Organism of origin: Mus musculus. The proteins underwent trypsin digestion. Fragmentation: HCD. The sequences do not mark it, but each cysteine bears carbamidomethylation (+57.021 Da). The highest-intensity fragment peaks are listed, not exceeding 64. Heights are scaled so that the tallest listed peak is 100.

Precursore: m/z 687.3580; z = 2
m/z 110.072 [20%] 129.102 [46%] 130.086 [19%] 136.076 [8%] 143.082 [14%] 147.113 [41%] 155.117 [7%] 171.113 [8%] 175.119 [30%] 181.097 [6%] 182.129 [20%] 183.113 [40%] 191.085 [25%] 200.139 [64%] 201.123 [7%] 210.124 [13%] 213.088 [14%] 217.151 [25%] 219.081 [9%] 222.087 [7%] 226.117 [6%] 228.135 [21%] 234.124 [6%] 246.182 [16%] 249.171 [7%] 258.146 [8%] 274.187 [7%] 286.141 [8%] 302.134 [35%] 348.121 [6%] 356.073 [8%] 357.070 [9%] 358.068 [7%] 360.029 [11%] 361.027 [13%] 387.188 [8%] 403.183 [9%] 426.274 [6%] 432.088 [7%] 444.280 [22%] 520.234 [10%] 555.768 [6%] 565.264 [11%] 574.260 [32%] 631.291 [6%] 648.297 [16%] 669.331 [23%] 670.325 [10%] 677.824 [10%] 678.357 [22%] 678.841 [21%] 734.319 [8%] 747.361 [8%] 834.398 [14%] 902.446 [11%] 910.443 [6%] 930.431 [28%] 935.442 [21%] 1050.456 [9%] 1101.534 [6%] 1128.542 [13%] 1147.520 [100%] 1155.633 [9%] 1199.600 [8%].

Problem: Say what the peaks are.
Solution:
147.113,y1
246.182,y2
444.280,y4
1155.633,y10
219.081,b2
348.121,b3
734.319,b6
930.431,b8
1128.542,b10
129.102,y1-H2O
130.086,y1-NH3
426.274,y4-H2O
555.768,b10-H2O++
191.085,a2
678.357,precursor-H2O++
678.841,precursor-NH3++

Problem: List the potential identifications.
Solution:
  SMEETRPVPTVK (98%)
Likely interfering peptide: QVPDTSVQETDR [z=2] - y1 175.119, b2 228.135, y4 520.234, y5 648.297, y6 747.361, y7 834.398, y8 935.442, y10 1147.520